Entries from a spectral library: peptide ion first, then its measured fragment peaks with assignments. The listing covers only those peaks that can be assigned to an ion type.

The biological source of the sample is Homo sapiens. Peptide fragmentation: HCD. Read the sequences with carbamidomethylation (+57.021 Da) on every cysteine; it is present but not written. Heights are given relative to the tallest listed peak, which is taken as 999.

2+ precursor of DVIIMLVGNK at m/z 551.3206
129.10 / 106 <y(1)-18>
130.09 / 31 <y(1)-17>
147.11 / 42 <y(1)>
187.11 / 999 <a(2)>
199.18 / 249 <int. II-28>
215.10 / 704 <b(2)>
217.14 / 40 <int. IM-28>
227.18 / 119 <int. II>
245.13 / 64 <int. IM>
261.16 / 64 <y(2)>
301.15 / 25 <y(3)-17>
318.18 / 250 <y(3)>
328.19 / 438 <b(3)>
344.20 / 22 <int. MLV>
358.22 / 61 <int. IIM>
400.22 / 23 <y(4)-17>
417.25 / 207 <y(4)>
441.27 / 93 <b(4)>
457.28 / 43 <int. VIIM>
530.33 / 219 <y(5)>
572.31 / 60 <b(5)>
661.37 / 655 <y(6)>
685.40 / 25 <b(6)>
774.45 / 563 <y(7)>
887.54 / 347 <y(8)>
Posterior probability: 0.99